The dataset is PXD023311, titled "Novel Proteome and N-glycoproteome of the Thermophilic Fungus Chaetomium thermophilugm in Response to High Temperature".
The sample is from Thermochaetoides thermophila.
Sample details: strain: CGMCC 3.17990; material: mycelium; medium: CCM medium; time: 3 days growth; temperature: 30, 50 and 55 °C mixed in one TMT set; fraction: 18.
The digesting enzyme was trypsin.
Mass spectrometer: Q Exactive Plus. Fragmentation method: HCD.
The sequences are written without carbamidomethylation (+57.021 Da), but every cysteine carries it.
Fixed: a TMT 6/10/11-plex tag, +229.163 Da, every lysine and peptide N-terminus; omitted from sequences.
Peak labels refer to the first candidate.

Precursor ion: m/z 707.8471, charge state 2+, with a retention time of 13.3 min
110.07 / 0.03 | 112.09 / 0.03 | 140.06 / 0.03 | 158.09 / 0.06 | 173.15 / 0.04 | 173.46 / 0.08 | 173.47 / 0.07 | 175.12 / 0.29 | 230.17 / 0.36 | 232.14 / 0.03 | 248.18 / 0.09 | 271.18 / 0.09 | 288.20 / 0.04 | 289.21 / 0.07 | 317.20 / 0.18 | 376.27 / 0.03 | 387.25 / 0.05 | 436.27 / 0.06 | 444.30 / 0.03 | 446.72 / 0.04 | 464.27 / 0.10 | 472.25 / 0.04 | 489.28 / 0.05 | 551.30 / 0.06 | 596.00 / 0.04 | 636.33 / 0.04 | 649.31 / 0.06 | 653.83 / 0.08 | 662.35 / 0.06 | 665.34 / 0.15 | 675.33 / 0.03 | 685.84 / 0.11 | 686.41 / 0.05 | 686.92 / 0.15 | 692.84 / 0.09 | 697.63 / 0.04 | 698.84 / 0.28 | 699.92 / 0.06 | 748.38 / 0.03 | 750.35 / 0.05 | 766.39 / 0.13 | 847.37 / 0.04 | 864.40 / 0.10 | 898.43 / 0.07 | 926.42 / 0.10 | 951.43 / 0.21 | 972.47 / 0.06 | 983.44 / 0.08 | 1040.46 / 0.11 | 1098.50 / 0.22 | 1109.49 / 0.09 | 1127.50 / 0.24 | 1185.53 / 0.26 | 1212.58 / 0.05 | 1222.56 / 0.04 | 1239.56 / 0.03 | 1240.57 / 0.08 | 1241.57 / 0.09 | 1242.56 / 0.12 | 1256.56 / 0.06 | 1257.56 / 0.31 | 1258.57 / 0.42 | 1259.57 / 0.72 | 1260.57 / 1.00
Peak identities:
y1 175.12
y2 288.20
y5 489.28
y6 649.31
y7 750.35
y8 864.40
y9 951.43
y10 1098.50
b1 317.20
b2 464.27
b3 551.30
b4 665.34
b5 766.39
b6 926.42
b7 983.44
b8 1040.46
b9 1127.50
y1-NH3 158.09
y2-NH3 271.18
y5-NH3 472.25
y8-NH3 847.37
b5-H2O 748.38
b9-H2O 1109.49
b10-H2O 1222.56
a1 289.21
a2 436.27
a6 898.43
precursor-H2O^2+ 698.84
immonium R-NH3 112.09
whole tag 230.17
Possible identities:
* SFSNTCGGSLR | almost certain, 99%
Theoretical neutral mass: 1413.6874 Da
Share of listed intensity explained: 43%
Source protein: Hydrolase-like protein (CTHT_0039210, G0S3X4)
Taxon: Chaetomium thermophilum
Residues whose order the peaks leave open: none